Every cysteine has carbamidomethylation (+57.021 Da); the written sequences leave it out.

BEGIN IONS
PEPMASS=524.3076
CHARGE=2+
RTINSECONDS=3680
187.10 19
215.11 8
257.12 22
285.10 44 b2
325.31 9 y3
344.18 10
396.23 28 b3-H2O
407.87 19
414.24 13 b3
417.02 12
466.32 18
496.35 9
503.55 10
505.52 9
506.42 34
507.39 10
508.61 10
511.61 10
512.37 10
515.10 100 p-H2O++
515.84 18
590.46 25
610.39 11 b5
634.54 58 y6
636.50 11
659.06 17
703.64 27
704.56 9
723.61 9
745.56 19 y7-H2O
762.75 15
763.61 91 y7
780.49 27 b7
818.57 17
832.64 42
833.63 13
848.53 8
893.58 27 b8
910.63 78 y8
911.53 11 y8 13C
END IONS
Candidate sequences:
  HFEPVLGIK[Label:13C(6)15N(2)], 0.99
Mods: a heavy SILAC label on K9; Elemental formula: C44[13C]6H78N10[15N]2O12; Calculated monoisotopic mass: 1046.6004 Da; Error: +0.2 ppm; Intensity explained: 55%; Bonds covered: 7 of 8; From protein: Uncharacterized protein (NWMN_1640, A0A0H3K912); Residues: 170-178; Precursor neutral mass: 1046.601 Da

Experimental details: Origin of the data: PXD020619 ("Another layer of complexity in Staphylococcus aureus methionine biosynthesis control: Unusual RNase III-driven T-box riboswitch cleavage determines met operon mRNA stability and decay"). The sample was prepared from Staphylococcus aureus subsp. aureus str. Newman. The peptides result from digestion with trypsin. The fragmentation method was CID. Fragment m/z values are accurate only to about 0.5.